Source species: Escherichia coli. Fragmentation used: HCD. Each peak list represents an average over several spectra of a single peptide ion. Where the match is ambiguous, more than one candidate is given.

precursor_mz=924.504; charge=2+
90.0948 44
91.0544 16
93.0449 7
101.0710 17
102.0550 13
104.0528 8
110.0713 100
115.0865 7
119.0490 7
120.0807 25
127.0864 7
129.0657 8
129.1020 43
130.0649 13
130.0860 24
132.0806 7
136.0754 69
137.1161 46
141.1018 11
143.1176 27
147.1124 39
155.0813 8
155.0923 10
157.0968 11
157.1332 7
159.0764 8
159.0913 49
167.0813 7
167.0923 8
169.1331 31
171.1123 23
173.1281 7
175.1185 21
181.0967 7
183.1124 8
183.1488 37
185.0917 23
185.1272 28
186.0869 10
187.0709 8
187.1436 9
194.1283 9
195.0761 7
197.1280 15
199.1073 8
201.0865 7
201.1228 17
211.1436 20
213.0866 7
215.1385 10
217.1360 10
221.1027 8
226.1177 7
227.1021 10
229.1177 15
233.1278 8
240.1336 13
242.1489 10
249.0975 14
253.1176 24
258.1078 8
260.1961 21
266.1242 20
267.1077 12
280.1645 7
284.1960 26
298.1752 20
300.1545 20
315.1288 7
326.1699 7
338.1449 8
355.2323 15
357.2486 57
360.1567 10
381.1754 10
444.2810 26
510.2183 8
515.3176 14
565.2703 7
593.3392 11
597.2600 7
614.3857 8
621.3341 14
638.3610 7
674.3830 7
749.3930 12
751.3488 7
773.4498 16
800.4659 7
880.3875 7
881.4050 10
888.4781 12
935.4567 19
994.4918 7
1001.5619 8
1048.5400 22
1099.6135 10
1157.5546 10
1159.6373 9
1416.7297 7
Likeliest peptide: GLIAEHQGELWVASPLK 99%
Mods: none; Molecular formula: C85H134N22O24; Calculated monoisotopic mass: 1846.9941 Da; Intensity explained: 41%; Bonds covered: 13 of 16; Source protein: Nitrite reductase (NADH) small subunit (nirD, P0A9I8); Residues: 57-73; Taxon: Escherichia coli; Order not shown by the fragments: G1-L2, E5-H6, G8-E9
Peaks accounted for:
101.0710,immonium Q
102.0550,immonium E
110.0713,immonium H
129.1020,y1-H2O
130.0860,y1-NH3
143.1176,a2
147.1124,y1
159.0913,immonium W
171.1123,b2
260.1961,y2
280.1645,SPL-H2O internal
284.1960,b3
298.1752,SPL internal
300.1545,GEL internal
315.1288,QGE internal
338.1449,AEH internal
355.2323,b4
357.2486,y3
444.2810,y4
515.3176,y5
593.3392,a6
614.3857,y6
621.3341,b6
749.3930,b7
800.4659,y7
935.4567,b9
1048.5400,b10
1099.6135,y10